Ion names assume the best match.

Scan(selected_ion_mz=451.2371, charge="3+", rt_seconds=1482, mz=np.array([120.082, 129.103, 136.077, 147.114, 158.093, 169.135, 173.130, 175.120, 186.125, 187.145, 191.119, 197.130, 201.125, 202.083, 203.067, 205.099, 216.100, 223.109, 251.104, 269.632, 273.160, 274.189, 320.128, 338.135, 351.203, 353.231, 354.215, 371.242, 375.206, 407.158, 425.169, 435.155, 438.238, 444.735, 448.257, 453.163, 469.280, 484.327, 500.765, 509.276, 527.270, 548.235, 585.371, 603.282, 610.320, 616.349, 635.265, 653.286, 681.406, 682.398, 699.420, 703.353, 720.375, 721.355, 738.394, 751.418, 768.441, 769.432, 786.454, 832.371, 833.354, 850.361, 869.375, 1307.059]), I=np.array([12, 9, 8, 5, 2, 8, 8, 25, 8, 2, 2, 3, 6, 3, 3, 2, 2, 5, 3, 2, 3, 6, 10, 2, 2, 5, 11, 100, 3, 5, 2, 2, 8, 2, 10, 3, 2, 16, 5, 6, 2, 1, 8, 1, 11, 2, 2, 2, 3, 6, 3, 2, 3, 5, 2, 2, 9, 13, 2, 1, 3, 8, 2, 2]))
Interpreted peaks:
175.120,y1 +R
274.189,y2 +V
371.242,y3 +P
186.125,y3^2
484.327,y4 +L
585.371,y5 +T
699.420,y6 +N
786.454,y7 +S
201.125,b2 +LS
653.286,b6
158.093,y1-NH3
353.231,y3-H2O
354.215,y3-NH3
681.406,y6-H2O
682.398,y6-NH3
768.441,y7-H2O
769.432,y7-NH3
548.235,b5-H2O
635.265,b6-H2O
850.361,b8-H2O
173.130,a2
169.135,internal-PV-CO
197.130,internal-PV
202.083,internal-SN
203.067,internal-SD
216.100,internal-NT
223.109,internal-SY-CO
251.104,internal-SY
320.128,internal-SYS-H2O
338.135,internal-SYS
453.163,internal-SDSY
136.077,imm Y
Rank 1: LSDSYSNTLPVR
Certainty: 99%
Competing matches: -
PTMs: none | Molecular formula: C58H94N16O21 | Precursor error: +8.5 ppm | Intensity explained: 71% | Bond coverage: 8 of 11 | Precursor neutral mass: 1350.689 Da

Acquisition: Material from Homo sapiens was analysed. Digestion: trypsin. Note that fragmentation was by HCD.